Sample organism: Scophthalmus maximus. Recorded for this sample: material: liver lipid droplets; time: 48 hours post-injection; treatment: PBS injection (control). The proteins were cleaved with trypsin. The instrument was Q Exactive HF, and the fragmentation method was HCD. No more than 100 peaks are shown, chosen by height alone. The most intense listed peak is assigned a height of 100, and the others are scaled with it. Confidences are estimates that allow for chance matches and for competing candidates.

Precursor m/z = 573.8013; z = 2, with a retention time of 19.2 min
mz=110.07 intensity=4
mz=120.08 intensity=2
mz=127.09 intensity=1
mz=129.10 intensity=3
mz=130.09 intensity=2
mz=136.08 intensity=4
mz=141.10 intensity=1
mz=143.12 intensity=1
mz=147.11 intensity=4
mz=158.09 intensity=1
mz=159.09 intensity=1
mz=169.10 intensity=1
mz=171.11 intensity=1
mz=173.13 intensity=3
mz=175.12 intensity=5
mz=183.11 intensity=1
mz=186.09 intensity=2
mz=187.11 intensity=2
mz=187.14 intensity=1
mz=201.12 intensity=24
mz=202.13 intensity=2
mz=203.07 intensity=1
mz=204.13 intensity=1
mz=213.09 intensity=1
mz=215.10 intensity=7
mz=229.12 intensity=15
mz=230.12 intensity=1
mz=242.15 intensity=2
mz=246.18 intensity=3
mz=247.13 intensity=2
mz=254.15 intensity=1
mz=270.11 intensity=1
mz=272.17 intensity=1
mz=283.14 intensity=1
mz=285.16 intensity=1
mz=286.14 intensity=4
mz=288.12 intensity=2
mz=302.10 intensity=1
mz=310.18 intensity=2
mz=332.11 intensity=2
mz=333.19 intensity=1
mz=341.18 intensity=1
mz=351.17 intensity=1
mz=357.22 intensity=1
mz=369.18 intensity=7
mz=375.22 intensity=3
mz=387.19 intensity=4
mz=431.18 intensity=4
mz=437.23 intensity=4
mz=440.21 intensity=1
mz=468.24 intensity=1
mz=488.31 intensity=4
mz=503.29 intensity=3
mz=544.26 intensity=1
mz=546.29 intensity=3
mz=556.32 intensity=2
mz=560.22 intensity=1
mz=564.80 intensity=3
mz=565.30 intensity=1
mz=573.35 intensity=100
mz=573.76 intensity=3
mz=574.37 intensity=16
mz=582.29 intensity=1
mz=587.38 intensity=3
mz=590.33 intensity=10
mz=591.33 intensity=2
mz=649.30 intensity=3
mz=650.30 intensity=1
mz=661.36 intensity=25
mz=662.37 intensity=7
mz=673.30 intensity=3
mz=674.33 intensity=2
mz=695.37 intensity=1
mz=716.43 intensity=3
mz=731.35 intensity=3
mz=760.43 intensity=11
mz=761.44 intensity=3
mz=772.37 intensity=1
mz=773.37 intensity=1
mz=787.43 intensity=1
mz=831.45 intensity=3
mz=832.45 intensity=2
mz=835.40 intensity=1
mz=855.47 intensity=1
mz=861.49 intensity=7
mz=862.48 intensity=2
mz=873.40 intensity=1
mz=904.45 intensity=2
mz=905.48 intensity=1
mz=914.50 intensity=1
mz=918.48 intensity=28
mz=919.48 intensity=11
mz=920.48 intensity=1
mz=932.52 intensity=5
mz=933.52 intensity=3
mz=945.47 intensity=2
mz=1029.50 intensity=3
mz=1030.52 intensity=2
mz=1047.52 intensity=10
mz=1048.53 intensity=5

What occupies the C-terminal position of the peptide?
K = lysine.

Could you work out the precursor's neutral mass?
1145.588 Da, i.e. (m/z − 1.00728) × 2.

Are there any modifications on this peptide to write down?
No reportable modification.

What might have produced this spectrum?
VESDEVIEVK
Probability correct: 0.99

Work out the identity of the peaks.
y1 +K: 147.11
y2 +V: 246.18
y3 +E: 375.22
y4 +I: 488.31
y5 +V: 587.38
y6 +E: 716.43
y7 +D: 831.45
y8 +S: 918.48
y9 +E: 1047.52
b2 +VE: 229.12
b4 +SD: 431.18
b5 +E: 560.22
b7 +VI: 772.37
y1-H2O: 129.10
y1-NH3: 130.09
y3-H2O: 357.22
y9-H2O: 1029.50
a2: 201.12
parent-H2O++: 564.80
int. ESD: 332.11
a2 M+1: 202.13
b2 M+1: 230.12
parent-H2O++ M+1: 565.30
y7 M+1: 832.45
y8 M+1: 919.48
y8 M+2: 920.48
y9 M+1: 1048.53
Further peaks fit a co-eluting peptide: VDATVASGLASR (2+, m/z 573.81): y1 175.12, b2 215.10, y3 333.19, b4 387.19, y5 503.29, y6 590.33, y7 661.36, y8 760.43, y10 932.52